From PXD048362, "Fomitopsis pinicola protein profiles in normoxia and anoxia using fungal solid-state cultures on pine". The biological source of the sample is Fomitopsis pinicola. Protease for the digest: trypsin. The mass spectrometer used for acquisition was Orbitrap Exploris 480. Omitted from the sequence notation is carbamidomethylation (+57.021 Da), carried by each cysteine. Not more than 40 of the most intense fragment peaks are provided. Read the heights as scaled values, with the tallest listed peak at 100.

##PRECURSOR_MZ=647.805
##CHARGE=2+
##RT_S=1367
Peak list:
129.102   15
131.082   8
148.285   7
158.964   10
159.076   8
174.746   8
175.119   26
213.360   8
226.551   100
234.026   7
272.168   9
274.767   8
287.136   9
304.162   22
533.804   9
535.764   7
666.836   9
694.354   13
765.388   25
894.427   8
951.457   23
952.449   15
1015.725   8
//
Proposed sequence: SAGGAGEAGVEAYR
Certainty: high
PTMs: none | Theoretical neutral mass: 1293.5949 Da | Matched intensity: 31% | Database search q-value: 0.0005 | From protein: Histone chaperone RTT106/FACT complex subunit SPT16-like middle domain-containing protein (FOMPIDRAFT_157932, S8DKW7)
Fragment assignments:
175.119  y1 +R
694.354  y6
765.388  y7 +A
894.427  y8 +E
951.457  y9 +G
159.076  b2 +SA
131.082  a2